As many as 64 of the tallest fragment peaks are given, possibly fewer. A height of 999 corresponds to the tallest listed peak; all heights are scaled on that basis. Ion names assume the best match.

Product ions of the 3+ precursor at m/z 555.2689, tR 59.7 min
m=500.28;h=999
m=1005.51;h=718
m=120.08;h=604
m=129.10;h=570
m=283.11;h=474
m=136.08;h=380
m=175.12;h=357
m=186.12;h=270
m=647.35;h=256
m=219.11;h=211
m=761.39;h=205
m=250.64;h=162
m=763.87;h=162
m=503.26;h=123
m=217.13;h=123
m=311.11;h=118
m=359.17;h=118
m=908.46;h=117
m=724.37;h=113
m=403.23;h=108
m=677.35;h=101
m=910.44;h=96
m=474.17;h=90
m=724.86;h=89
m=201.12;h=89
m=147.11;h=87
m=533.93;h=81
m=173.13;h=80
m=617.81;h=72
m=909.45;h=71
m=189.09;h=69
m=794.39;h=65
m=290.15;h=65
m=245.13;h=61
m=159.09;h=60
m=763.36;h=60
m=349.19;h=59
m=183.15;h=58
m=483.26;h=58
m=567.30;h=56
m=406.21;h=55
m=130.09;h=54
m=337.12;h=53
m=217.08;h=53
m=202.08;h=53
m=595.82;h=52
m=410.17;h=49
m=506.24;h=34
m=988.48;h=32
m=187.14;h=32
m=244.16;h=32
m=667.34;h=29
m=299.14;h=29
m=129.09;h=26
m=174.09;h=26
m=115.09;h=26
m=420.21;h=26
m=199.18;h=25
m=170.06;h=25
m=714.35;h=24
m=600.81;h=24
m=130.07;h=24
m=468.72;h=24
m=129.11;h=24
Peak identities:
175.12 → y1
290.15 → y2
403.23 → y3
500.28 → y4
250.64 → y4 2+
647.35 → y5
761.39 → y6
908.46 → y7
1005.51 → y8
503.26 → y8 2+
567.30 → y9 2+
595.82 → y10 2+
677.35 → y11 2+
311.11 → b2
474.17 → b3
483.26 → y4-NH3
988.48 → y8-NH3
410.17 → b3-CH4SO
283.11 → a2
533.93 → precursor-CH4SO 3+
186.12 → internal GK
217.13 → internal PF-CO
245.13 → internal PF
349.19 → internal YGK
359.17 → internal PFN
506.24 → internal PFNF
120.08 → imm F
129.11 → imm R
136.08 → imm Y
Rank 1: M(ox)YYGKPFNFPIDR 0.99
Modified residues: oxidation on M1; Elemental formula: C79H110N18O20S; Monoisotopic mass: 1662.7864 Da; Precursor mass error: -0.9 ppm; Share of listed intensity explained: 69%; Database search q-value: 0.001; Protein: Uncharacterized protein (A0A7M7TCF4); Position in protein: 659-671; Protein's organism: Nasonia vitripennis; Observed mass: 1662.785 Da

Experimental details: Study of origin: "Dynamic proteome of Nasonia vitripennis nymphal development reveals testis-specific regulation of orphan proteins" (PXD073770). The sample was taken from Nasonia vitripennis. Tissues crushed in liquid nitrogen, lysed in PBS with 0.1% SDS and protease inhibitors; 15 µg short-run SDS-PAGE, single band in-gel reduced, alkylated, trypsin-digested; label-free nanoLC-MS/MS on Q Exactive HF. Enzyme: trypsin. The mass spectrometer used for acquisition was Q Exactive HF.